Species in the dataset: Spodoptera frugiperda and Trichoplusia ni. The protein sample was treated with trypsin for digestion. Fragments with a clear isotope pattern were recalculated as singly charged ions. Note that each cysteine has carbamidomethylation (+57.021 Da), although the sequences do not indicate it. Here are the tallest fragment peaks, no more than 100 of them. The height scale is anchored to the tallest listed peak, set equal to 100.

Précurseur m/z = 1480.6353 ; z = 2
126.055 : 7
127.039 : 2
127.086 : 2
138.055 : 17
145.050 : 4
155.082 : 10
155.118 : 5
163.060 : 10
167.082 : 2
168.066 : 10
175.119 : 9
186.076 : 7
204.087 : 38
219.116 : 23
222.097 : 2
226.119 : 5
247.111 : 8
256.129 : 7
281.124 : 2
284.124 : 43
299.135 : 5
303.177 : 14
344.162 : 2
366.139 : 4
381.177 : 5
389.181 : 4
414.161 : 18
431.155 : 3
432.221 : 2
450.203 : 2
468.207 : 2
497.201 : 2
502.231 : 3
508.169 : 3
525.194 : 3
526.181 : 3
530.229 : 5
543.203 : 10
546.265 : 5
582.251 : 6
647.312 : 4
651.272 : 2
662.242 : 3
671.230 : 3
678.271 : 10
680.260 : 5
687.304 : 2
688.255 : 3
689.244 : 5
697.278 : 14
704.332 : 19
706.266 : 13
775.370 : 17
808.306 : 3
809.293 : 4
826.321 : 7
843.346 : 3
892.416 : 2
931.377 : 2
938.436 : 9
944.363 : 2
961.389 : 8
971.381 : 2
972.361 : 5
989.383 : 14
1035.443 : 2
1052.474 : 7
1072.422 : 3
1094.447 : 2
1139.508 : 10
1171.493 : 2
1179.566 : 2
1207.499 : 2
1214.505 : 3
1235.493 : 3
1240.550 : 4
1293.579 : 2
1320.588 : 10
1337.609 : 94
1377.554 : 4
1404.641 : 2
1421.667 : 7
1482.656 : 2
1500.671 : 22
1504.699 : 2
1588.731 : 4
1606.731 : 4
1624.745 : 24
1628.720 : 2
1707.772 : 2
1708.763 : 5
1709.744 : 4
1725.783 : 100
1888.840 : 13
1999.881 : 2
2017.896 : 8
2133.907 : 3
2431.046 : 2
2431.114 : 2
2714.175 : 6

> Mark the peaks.
y1 175.12, y2 303.18, y3 432.22, y4 546.27, y5 647.31, y6 704.33, y7 775.37, y8 938.44, y9 1052.47, y10 1139.51, y11 1240.55, y12 1337.61, y13 1500.67, y14 1628.72, y15 1725.78, y16 1888.84, y17 2017.90, y21 2431.05, y24 2714.18, b2 247.11, b3 344.16, b5 530.23, b10 1072.42, b11 1235.49, y6-NH3 687.30, y9-NH3 1035.44, y12-NH3 1320.59, y13-H2O 1482.66, y15-H2O 1707.77, y15-NH3 1708.76, y17-H2O 1999.88, y21-NH3 2+ 1207.50, b11-CH4SO 1171.49, a2 219.12, a5 502.23, int. PG-CO 127.09, int. PG 155.08, int. PQ 226.12, int. PSN-H2O 281.12, int. PGE 284.12, int. PSN 299.14, int. PGEP 381.18, int. YPQ 389.18, int. PSND 414.16, int. PGEPS 468.21, int. PSNDE 543.20, int. PGEPSN 582.25, int. PSNDEY 706.27

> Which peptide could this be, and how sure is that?
  M[+15.9949]VPGEPSNDEYPQYPTSNYAGTNEQR, firm

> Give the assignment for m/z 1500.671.
The identity of the m/z 1500.671 peak is y13: the last 13 residues (YPTSNYAGTNEQR), charge 1+.